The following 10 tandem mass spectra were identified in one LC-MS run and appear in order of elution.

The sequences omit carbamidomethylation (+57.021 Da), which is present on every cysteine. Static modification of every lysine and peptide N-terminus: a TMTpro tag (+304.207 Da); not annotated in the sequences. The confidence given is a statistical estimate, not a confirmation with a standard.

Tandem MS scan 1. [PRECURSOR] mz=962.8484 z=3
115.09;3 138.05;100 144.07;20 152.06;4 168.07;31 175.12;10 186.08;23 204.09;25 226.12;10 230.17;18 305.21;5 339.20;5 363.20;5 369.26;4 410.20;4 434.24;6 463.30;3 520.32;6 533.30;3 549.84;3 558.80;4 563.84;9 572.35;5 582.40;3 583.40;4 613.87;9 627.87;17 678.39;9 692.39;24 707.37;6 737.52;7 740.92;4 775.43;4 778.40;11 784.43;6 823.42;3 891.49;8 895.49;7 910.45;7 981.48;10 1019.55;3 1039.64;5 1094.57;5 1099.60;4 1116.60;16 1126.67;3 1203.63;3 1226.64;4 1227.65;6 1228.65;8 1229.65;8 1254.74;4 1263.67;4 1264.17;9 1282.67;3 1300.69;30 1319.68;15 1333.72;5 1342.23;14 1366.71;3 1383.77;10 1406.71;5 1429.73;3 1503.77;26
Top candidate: KTSNSQEPSPQLASSVASTR + O-linked sugar of composition HexNAc1 (+203.079 Da) (site open) 0.90
Ion assignments:
115.09;3[unknown] 138.05;100[HexNAc fragment] 144.07;20[HexNAc fragment] 152.06;4[unknown] 168.07;31[HexNAc-2H2O] 175.12;10[y1] 186.08;23[HexNAc-H2O] 204.09;25[HexNAc] 226.12;10[int. PQ] 230.17;18[unknown] 305.21;5[cleaved tag] 339.20;5[int. PQL] 363.20;5[y3] 369.26;4[b1++] 410.20;4[int. PSPQ] 434.24;6[y4] 463.30;3[b3++] 520.32;6[b4++] 533.30;3[y5] 549.84;3[unknown] 558.80;4[y11++] 563.84;9[b5++] 572.35;5[unknown] 582.40;3[unknown] 583.40;4[unknown] 613.87;9[unknown] 627.87;17[b6++] 678.39;9[unknown] 692.39;24[b7++] 707.37;6[y7] 737.52;7[b1] 740.92;4[b8++] 775.43;4[b9-H2O++] 778.40;11[y8] 784.43;6[b9++] 823.42;3[unknown] 891.49;8[y9] 895.49;7[unknown] 910.45;7[unknown] 981.48;10[unknown] 1019.55;3[y10] 1039.64;5[b4] 1094.57;5[unknown] 1099.60;4[unknown] 1116.60;16[y11] 1126.67;3[b5] 1203.63;3[y12] 1226.64;4[unknown] 1227.65;6[unknown] 1228.65;8[unknown] 1229.65;8[unknown] 1254.74;4[b6] 1263.67;4[unknown] 1264.17;9[unknown] 1282.67;3[y13-H2O] 1300.69;30[y13] 1319.68;15[unknown] 1333.72;5[unknown] 1342.23;14[Y0++] 1366.71;3[unknown] 1383.77;10[b7] 1406.71;5[unknown] 1429.73;3[y14] 1503.77;26[unknown]

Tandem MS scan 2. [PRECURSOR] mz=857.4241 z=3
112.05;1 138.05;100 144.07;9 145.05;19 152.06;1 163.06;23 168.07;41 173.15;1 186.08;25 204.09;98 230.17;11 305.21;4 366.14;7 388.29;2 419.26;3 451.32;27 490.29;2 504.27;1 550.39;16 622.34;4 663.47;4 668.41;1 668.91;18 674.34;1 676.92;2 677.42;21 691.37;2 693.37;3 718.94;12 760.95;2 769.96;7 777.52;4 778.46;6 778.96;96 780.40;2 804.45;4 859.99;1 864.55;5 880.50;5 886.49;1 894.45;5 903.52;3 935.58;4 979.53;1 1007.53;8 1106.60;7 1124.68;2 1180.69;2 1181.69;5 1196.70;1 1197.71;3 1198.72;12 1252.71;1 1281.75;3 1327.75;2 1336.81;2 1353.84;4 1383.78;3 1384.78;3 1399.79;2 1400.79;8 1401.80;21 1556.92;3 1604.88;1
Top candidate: N(+1216.42)ASNLVK 0.90
Calculated monoisotopic mass: 2569.2502 Da
Precursor error: +0.1 ppm
Explained intensity: 70%
Protein match: Transforming growth factor beta-2 proprotein (TGFB2, P61812)
Organism: Homo sapiens
Ion assignments:
112.05;1[unknown] 138.05;100[HexNAc fragment] 144.07;9[HexNAc fragment] 145.05;19[unknown] 152.06;1[unknown] 163.06;23[unknown] 168.07;41[HexNAc-2H2O] 173.15;1[unknown] 186.08;25[HexNAc-H2O] 204.09;98[HexNAc] 230.17;11[unknown] 305.21;4[cleaved tag] 366.14;7[HexHexNAc] 388.29;2[unknown] 419.26;3[b1] 451.32;27[y1] 490.29;2[b2] 504.27;1[unknown] 550.39;16[y2] 622.34;4[unknown] 663.47;4[y3] 668.41;1[unknown] 668.91;18[unknown] 674.34;1[b4-NH3] 676.92;2[unknown] 677.42;21[Y0++] 691.37;2[b4] 693.37;3[unknown] 718.94;12[unknown] 760.95;2[unknown] 769.96;7[unknown] 777.52;4[y4] 778.46;6[unknown] 778.96;96[Y1++] 780.40;2[unknown] 804.45;4[b5] 859.99;1[unknown] 864.55;5[y5] 880.50;5[Y2++] 886.49;1[b6-NH3] 894.45;5[unknown] 903.52;3[b6] 935.58;4[y6] 979.53;1[unknown] 1007.53;8[unknown] 1106.60;7[unknown] 1124.68;2[unknown] 1180.69;2[unknown] 1181.69;5[unknown] 1196.70;1[unknown] 1197.71;3[unknown] 1198.72;12[unknown] 1252.71;1[unknown] 1281.75;3[unknown] 1327.75;2[unknown] 1336.81;2[unknown] 1353.84;4[Y0] 1383.78;3[unknown] 1384.78;3[unknown] 1399.79;2[unknown] 1400.79;8[unknown] 1401.80;21[unknown] 1556.92;3[Y1] 1604.88;1[unknown]

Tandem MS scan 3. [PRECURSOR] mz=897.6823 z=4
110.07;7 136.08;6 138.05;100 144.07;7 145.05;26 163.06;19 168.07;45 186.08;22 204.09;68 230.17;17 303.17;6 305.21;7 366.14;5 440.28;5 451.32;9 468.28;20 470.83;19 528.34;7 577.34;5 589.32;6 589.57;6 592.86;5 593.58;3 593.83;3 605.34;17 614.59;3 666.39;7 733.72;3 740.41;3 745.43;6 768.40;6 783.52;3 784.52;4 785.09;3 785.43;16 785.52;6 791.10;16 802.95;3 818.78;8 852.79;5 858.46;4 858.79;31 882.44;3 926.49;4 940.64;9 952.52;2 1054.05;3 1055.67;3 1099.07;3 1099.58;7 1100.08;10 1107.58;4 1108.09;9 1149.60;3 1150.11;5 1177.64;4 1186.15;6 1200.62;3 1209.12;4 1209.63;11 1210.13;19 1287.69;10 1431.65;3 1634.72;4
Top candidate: YHYN(+1216.42)GTFEDGKK 0.90
Calculated monoisotopic mass: 3586.7018 Da
Precursor error: -0.5 ppm
Explained intensity: 68%
Protein match: Peptidyl-prolyl cis-trans isomerase FKBP10 (FKBP10, Q96AY3)
Organism: Homo sapiens
Ion assignments:
110.07;7[imm(H)] 136.08;6[imm(Y)] 138.05;100[HexNAc fragment] 144.07;7[HexNAc fragment] 145.05;26[unknown] 163.06;19[unknown] 168.07;45[HexNAc-2H2O] 186.08;22[HexNAc-H2O] 204.09;68[HexNAc] 230.17;17[unknown] 303.17;6[b2++] 305.21;7[cleaved tag] 366.14;5[HexHexNAc] 440.28;5[a1] 451.32;9[y1] 468.28;20[b1] 470.83;19[y3++] 528.34;7[y4++] 577.34;5[a2] 589.32;6[unknown] 589.57;6[unknown] 592.86;5[y5++] 593.58;3[Y0++++] 593.83;3[Y0++++ M+1] 605.34;17[b2] 614.59;3[unknown] 666.39;7[y6++] 733.72;3[unknown] 740.41;3[a3] 745.43;6[y8++] 768.40;6[b3] 783.52;3[unknown] 784.52;4[unknown] 785.09;3[unknown] 785.43;16[unknown] 785.52;6[unknown] 791.10;16[Y0+++] 802.95;3[unknown] 818.78;8[unknown] 852.79;5[unknown] 858.46;4[unknown] 858.79;31[Y1+++] 882.44;3[b4] 926.49;4[Y2+++] 940.64;9[y3] 952.52;2[y11++] 1054.05;3[unknown] 1055.67;3[y4] 1099.07;3[unknown] 1099.58;7[unknown] 1100.08;10[unknown] 1107.58;4[unknown] 1108.09;9[unknown] 1149.60;3[unknown] 1150.11;5[unknown] 1177.64;4[unknown] 1186.15;6[Y0++] 1200.62;3[unknown] 1209.12;4[unknown] 1209.63;11[unknown] 1210.13;19[unknown] 1287.69;10[Y1++] 1431.65;3[b9] 1634.72;4[unknown]

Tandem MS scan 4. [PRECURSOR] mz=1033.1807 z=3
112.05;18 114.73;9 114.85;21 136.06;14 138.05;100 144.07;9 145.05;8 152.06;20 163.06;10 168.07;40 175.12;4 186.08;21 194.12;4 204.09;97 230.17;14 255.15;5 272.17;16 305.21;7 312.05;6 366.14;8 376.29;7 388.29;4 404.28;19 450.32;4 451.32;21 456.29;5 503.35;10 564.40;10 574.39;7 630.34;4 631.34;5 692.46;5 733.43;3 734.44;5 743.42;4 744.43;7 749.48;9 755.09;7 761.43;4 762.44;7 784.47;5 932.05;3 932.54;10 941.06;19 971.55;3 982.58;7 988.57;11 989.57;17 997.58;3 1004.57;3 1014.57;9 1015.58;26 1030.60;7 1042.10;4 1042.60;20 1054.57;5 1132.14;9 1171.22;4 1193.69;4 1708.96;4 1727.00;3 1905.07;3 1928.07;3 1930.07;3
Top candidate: VVAN(+1216.42)GTGTQGQLK 0.90
Calculated monoisotopic mass: 3096.5205 Da
Precursor error: -0.1 ppm
Explained intensity: 54%
Protein match: Beta-glucuronidase (GUSB, P08236)
Organism: Homo sapiens
Ion assignments:
112.05;18[unknown] 114.73;9[unknown] 114.85;21[unknown] 136.06;14[unknown] 138.05;100[HexNAc fragment] 144.07;9[HexNAc fragment] 145.05;8[unknown] 152.06;20[unknown] 163.06;10[unknown] 168.07;40[HexNAc-2H2O] 175.12;4[unknown] 186.08;21[HexNAc-H2O] 194.12;4[unknown] 204.09;97[HexNAc] 230.17;14[unknown] 255.15;5[unknown] 272.17;16[unknown] 305.21;7[cleaved tag] 312.05;6[unknown] 366.14;8[HexHexNAc] 376.29;7[a1] 388.29;4[unknown] 404.28;19[b1] 450.32;4[unknown] 451.32;21[y1] 456.29;5[unknown] 503.35;10[b2] 564.40;10[y2] 574.39;7[b3] 630.34;4[unknown] 631.34;5[unknown] 692.46;5[y3] 733.43;3[unknown] 734.44;5[unknown] 743.42;4[unknown] 744.43;7[unknown] 749.48;9[y4] 755.09;7[unknown] 761.43;4[unknown] 762.44;7[unknown] 784.47;5[unknown] 932.05;3[unknown] 932.54;10[unknown] 941.06;19[Y0++] 971.55;3[unknown] 982.58;7[unknown] 988.57;11[unknown] 989.57;17[unknown] 997.58;3[unknown] 1004.57;3[b8] 1014.57;9[unknown] 1015.58;26[unknown] 1030.60;7[unknown] 1042.10;4[unknown] 1042.60;20[Y1++] 1054.57;5[unknown] 1132.14;9[unknown] 1171.22;4[unknown] 1193.69;4[y9] 1708.96;4[unknown] 1727.00;3[unknown] 1905.07;3[unknown] 1928.07;3[unknown] 1930.07;3[unknown]

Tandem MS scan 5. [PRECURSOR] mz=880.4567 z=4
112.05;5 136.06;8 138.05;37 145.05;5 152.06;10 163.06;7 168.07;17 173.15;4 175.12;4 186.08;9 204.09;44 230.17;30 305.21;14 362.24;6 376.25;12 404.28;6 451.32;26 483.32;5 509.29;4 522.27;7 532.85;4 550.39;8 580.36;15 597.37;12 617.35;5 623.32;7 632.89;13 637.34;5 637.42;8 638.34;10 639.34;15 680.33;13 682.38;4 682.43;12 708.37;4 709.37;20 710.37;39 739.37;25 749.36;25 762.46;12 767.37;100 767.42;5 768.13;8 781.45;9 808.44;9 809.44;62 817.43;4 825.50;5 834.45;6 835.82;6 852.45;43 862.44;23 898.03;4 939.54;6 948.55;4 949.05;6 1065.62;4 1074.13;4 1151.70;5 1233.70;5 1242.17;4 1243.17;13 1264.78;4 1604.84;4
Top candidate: KVEVEAVN(+1216.42)STSVK 0.90
Calculated monoisotopic mass: 3517.7954 Da
Precursor error: +0.6 ppm
Explained intensity: 28%
Protein match: Receptor-type tyrosine-protein phosphatase delta (PTPRD, P23468)
Organism: Homo sapiens
Ion assignments:
112.05;5[unknown] 136.06;8[unknown] 138.05;37[HexNAc fragment] 145.05;5[unknown] 152.06;10[unknown] 163.06;7[unknown] 168.07;17[HexNAc-2H2O] 173.15;4[unknown] 175.12;4[unknown] 186.08;9[HexNAc-H2O] 204.09;44[HexNAc] 230.17;30[unknown] 305.21;14[cleaved tag] 362.24;6[unknown] 376.25;12[unknown] 404.28;6[unknown] 451.32;26[y1] 483.32;5[b3++] 509.29;4[unknown] 522.27;7[unknown] 532.85;4[b4++] 550.39;8[y2] 580.36;15[unknown] 597.37;12[b5++] 617.35;5[unknown] 623.32;7[unknown] 632.89;13[b6++] 637.34;5[unknown] 637.42;8[y3] 638.34;10[unknown] 639.34;15[unknown] 680.33;13[unknown] 682.38;4[unknown] 682.43;12[b7++] 708.37;4[unknown] 709.37;20[unknown] 710.37;39[unknown] 739.37;25[unknown] 749.36;25[unknown] 762.46;12[unknown] 767.37;100[unknown] 767.42;5[unknown] 768.13;8[Y0+++] 781.45;9[unknown] 808.44;9[unknown] 809.44;62[unknown] 817.43;4[unknown] 825.50;5[y5] 834.45;6[unknown] 835.82;6[Y1+++] 852.45;43[unknown] 862.44;23[unknown] 898.03;4[unknown] 939.54;6[y6] 948.55;4[unknown] 949.05;6[unknown] 1065.62;4[unknown] 1074.13;4[unknown] 1151.70;5[Y0++] 1233.70;5[unknown] 1242.17;4[unknown] 1243.17;13[unknown] 1264.78;4[b6] 1604.84;4[unknown]

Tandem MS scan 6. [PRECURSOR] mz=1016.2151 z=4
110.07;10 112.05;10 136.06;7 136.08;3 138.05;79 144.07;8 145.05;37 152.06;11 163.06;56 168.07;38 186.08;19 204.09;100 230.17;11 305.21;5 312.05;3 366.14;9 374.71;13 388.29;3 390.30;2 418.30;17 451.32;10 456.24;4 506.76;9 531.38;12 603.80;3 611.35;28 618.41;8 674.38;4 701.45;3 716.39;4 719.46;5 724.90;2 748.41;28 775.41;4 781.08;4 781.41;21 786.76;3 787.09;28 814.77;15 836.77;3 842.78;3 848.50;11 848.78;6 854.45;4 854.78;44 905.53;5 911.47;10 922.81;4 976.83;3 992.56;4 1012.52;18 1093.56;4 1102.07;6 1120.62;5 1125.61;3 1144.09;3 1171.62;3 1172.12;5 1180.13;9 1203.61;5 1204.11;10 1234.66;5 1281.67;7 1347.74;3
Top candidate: LLSTEGSQN(+1702.58)ITYHCK 0.90
Calculated monoisotopic mass: 4060.8312 Da
Precursor error: +0.0 ppm
Explained intensity: 69%
Protein match: Collagen alpha-1(II) chain (COL2A1, P02458)
Organism: Homo sapiens
Ion assignments:
110.07;10[imm(H)] 112.05;10[unknown] 136.06;7[unknown] 136.08;3[imm(Y)] 138.05;79[HexNAc fragment] 144.07;8[HexNAc fragment] 145.05;37[unknown] 152.06;11[unknown] 163.06;56[unknown] 168.07;38[HexNAc-2H2O] 186.08;19[HexNAc-H2O] 204.09;100[HexNAc] 230.17;11[unknown] 305.21;5[cleaved tag] 312.05;3[unknown] 366.14;9[HexHexNAc] 374.71;13[y3++] 388.29;3[unknown] 390.30;2[a1] 418.30;17[b1] 451.32;10[y1] 456.24;4[y4++] 506.76;9[y5++] 531.38;12[b2] 603.80;3[unknown] 611.35;28[y2] 618.41;8[b3] 674.38;4[unknown] 701.45;3[b4-H2O] 716.39;4[unknown] 719.46;5[b4] 724.90;2[unknown] 748.41;28[y3] 775.41;4[unknown] 781.08;4[unknown] 781.41;21[unknown] 786.76;3[unknown] 787.09;28[Y0+++] 814.77;15[unknown] 836.77;3[unknown] 842.78;3[unknown] 848.50;11[b5] 848.78;6[unknown] 854.45;4[unknown] 854.78;44[Y1+++] 905.53;5[b6] 911.47;10[y4] 922.81;4[unknown] 976.83;3[unknown] 992.56;4[b7] 1012.52;18[y5] 1093.56;4[unknown] 1102.07;6[unknown] 1120.62;5[b8] 1125.61;3[y6] 1144.09;3[unknown] 1171.62;3[unknown] 1172.12;5[unknown] 1180.13;9[Y0++] 1203.61;5[unknown] 1204.11;10[unknown] 1234.66;5[b9] 1281.67;7[Y1++] 1347.74;3[b10]

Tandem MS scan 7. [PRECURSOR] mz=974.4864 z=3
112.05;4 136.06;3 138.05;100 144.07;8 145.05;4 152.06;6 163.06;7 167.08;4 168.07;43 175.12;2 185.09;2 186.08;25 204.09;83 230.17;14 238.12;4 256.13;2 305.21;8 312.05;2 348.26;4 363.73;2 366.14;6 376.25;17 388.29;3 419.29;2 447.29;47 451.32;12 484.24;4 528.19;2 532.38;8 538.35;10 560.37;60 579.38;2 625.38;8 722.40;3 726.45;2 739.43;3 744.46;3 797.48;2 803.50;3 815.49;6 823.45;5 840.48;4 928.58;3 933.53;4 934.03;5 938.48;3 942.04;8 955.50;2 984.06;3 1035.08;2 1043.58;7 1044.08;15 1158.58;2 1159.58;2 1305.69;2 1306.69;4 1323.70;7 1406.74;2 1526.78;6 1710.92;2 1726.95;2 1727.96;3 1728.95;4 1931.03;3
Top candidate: AAIPSALDTNSSK carrying about 1038 Da of N-glycan of unsettled composition 0.90
Ion assignments:
112.05;4[unknown] 136.06;3[unknown] 138.05;100[HexNAc fragment] 144.07;8[HexNAc fragment] 145.05;4[unknown] 152.06;6[unknown] 163.06;7[unknown] 167.08;4[int. PS-H2O] 168.07;43[HexNAc-2H2O] 175.12;2[unknown] 185.09;2[int. PS] 186.08;25[HexNAc-H2O] 204.09;83[HexNAc] 230.17;14[unknown] 238.12;4[int. PSA-H2O] 256.13;2[int. PSA] 305.21;8[cleaved tag] 312.05;2[unknown] 348.26;4[a1] 363.73;2[unknown] 366.14;6[HexHexNAc] 376.25;17[b1] 388.29;3[unknown] 419.29;2[a2] 447.29;47[b2] 451.32;12[y1] 484.24;4[int. PSALD] 528.19;2[Hex2HexNAc] 532.38;8[a3] 538.35;10[y2] 560.37;60[b3] 579.38;2[unknown] 625.38;8[y3] 722.40;3[y4-NH3] 726.45;2[b5-H2O] 739.43;3[y4] 744.46;3[b5] 797.48;2[b6-H2O] 803.50;3[unknown] 815.49;6[b6] 823.45;5[y5-NH3] 840.48;4[y5] 928.58;3[b7] 933.53;4[unknown] 934.03;5[unknown] 938.48;3[y6-NH3] 942.04;8[Y0++] 955.50;2[y6] 984.06;3[unknown] 1035.08;2[unknown] 1043.58;7[Y1++] 1044.08;15[Y1++ M+1] 1158.58;2[unknown] 1159.58;2[unknown] 1305.69;2[y10-H2O] 1306.69;4[y10-NH3] 1323.70;7[y10] 1406.74;2[unknown] 1526.78;6[unknown] 1710.92;2[unknown] 1726.95;2[unknown] 1727.96;3[unknown] 1728.95;4[unknown] 1931.03;3[unknown]

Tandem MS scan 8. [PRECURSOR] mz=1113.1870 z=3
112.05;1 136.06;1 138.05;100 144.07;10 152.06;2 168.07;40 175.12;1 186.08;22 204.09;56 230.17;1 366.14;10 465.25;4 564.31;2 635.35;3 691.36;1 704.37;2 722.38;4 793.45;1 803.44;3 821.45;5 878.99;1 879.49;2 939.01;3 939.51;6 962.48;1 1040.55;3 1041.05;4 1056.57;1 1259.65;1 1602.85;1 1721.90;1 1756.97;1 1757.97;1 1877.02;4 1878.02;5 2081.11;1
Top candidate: CVASVPSIPGLN(+1663.61)R 0.90
Calculated monoisotopic mass: 3336.5337 Da
Precursor error: +1.6 ppm
Explained intensity: 94%
Protein match: Cell surface glycoprotein MUC18 (MCAM, P43121)
Organism: Homo sapiens
Ion assignments:
112.05;1[unknown] 136.06;1[unknown] 138.05;100[HexNAc fragment] 144.07;10[HexNAc fragment] 152.06;2[unknown] 168.07;40[HexNAc-2H2O] 175.12;1[y1] 186.08;22[HexNAc-H2O] 204.09;56[HexNAc] 230.17;1[unknown] 366.14;10[HexHexNAc] 465.25;4[b1] 564.31;2[b2] 635.35;3[b3] 691.36;1[unknown] 704.37;2[b4-H2O] 722.38;4[b4] 793.45;1[a5] 803.44;3[b5-H2O] 821.45;5[b5] 878.99;1[unknown] 879.49;2[unknown] 939.01;3[Y1++] 939.51;6[Y1++ M+1] 962.48;1[unknown] 1040.55;3[Y2++] 1041.05;4[Y2++ M+1] 1056.57;1[unknown] 1259.65;1[unknown] 1602.85;1[unknown] 1721.90;1[unknown] 1756.97;1[unknown] 1757.97;1[unknown] 1877.02;4[Y1] 1878.02;5[Y1 M+1] 2081.11;1[unknown]

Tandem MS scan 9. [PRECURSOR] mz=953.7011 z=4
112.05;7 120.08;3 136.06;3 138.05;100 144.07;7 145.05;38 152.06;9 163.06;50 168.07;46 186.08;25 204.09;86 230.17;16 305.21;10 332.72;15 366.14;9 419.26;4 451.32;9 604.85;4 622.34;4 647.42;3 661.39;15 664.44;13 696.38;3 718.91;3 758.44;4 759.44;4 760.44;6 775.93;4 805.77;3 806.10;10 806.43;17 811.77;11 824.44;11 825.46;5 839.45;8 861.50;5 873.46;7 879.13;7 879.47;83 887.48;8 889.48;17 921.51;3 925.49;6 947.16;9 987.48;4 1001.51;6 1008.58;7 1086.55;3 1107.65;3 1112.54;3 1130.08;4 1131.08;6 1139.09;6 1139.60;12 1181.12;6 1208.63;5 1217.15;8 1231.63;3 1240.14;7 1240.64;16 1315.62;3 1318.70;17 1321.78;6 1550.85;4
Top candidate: N(+1378.48)MSFVNDLTVTQDGRK 0.90
Calculated monoisotopic mass: 3810.7736 Da
Precursor error: +0.4 ppm
Explained intensity: 61%
Protein match: Adipocyte plasma membrane-associated protein (APMAP, Q9HDC9)
Organism: Homo sapiens
Ion assignments:
112.05;7[unknown] 120.08;3[imm(F)] 136.06;3[unknown] 138.05;100[HexNAc fragment] 144.07;7[HexNAc fragment] 145.05;38[unknown] 152.06;9[unknown] 163.06;50[unknown] 168.07;46[HexNAc-2H2O] 186.08;25[HexNAc-H2O] 204.09;86[HexNAc] 230.17;16[unknown] 305.21;10[cleaved tag] 332.72;15[y3++] 366.14;9[HexHexNAc] 419.26;4[b1] 451.32;9[y1] 604.85;4[y8++] 622.34;4[unknown] 647.42;3[y3-NH3] 661.39;15[y9++] 664.44;13[y3] 696.38;3[unknown] 718.91;3[y10++] 758.44;4[unknown] 759.44;4[unknown] 760.44;6[unknown] 775.93;4[y11++] 805.77;3[unknown] 806.10;10[unknown] 806.43;17[unknown] 811.77;11[Y0+++] 824.44;11[unknown] 825.46;5[y12++] 839.45;8[unknown] 861.50;5[unknown] 873.46;7[unknown] 879.13;7[unknown] 879.47;83[Y1+++] 887.48;8[unknown] 889.48;17[unknown] 921.51;3[unknown] 925.49;6[unknown] 947.16;9[Y2+++] 987.48;4[unknown] 1001.51;6[unknown] 1008.58;7[y6] 1086.55;3[unknown] 1107.65;3[y7] 1112.54;3[b7] 1130.08;4[unknown] 1131.08;6[unknown] 1139.09;6[unknown] 1139.60;12[unknown] 1181.12;6[unknown] 1208.63;5[unknown] 1217.15;8[Y0++] 1231.63;3[unknown] 1240.14;7[unknown] 1240.64;16[unknown] 1315.62;3[unknown] 1318.70;17[Y1++] 1321.78;6[y9] 1550.85;4[y11]

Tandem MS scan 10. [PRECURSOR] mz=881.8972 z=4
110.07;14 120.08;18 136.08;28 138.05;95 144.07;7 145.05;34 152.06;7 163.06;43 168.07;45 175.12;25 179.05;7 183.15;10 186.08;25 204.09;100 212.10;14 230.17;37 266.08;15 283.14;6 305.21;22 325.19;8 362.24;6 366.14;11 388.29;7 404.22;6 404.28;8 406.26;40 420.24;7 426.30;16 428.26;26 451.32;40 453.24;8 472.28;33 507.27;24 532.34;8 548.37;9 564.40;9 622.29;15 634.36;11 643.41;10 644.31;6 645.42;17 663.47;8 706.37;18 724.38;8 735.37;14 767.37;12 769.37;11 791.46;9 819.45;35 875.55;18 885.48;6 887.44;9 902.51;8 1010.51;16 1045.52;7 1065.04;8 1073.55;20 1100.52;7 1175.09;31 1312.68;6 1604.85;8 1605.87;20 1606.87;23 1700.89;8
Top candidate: TPMTN(+1378.48)SSIQFLDNAFR 0.90
Calculated monoisotopic mass: 3523.5606 Da
Precursor error: -0.3 ppm
Explained intensity: 44%
Protein match: N-acetylglucosamine-6-sulfatase (GNS, P15586)
Organism: Homo sapiens
Ion assignments:
110.07;14[unknown] 120.08;18[imm(F)] 136.08;28[unknown] 138.05;95[HexNAc fragment] 144.07;7[HexNAc fragment] 145.05;34[unknown] 152.06;7[unknown] 163.06;43[unknown] 168.07;45[HexNAc-2H2O] 175.12;25[y1] 179.05;7[unknown] 183.15;10[unknown] 186.08;25[HexNAc-H2O] 204.09;100[HexNAc] 212.10;14[unknown] 230.17;37[unknown] 266.08;15[unknown] 283.14;6[unknown] 305.21;22[cleaved tag] 325.19;8[unknown] 362.24;6[unknown] 366.14;11[HexHexNAc] 388.29;7[unknown] 404.22;6[unknown] 404.28;8[unknown] 406.26;40[b1] 420.24;7[unknown] 426.30;16[unknown] 428.26;26[unknown] 451.32;40[unknown] 453.24;8[unknown] 472.28;33[unknown] 507.27;24[y4] 532.34;8[unknown] 548.37;9[unknown] 564.40;9[unknown] 622.29;15[y5] 634.36;11[b3] 643.41;10[unknown] 644.31;6[unknown] 645.42;17[unknown] 663.47;8[unknown] 706.37;18[unknown] 724.38;8[unknown] 735.37;14[y6] 767.37;12[unknown] 769.37;11[unknown] 791.46;9[unknown] 819.45;35[unknown] 875.55;18[unknown] 885.48;6[unknown] 887.44;9[unknown] 902.51;8[unknown] 1010.51;16[y8] 1045.52;7[unknown] 1065.04;8[unknown] 1073.55;20[Y0++] 1100.52;7[unknown] 1175.09;31[Y1++] 1312.68;6[unknown] 1604.85;8[unknown] 1605.87;20[unknown] 1606.87;23[unknown] 1700.89;8[unknown]

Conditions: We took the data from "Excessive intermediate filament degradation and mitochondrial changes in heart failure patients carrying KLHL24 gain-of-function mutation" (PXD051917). Species of origin: Homo sapiens. The proteins underwent trypsin digestion. Mass spectrometer Orbitrap Exploris 480, fragmentation HCD.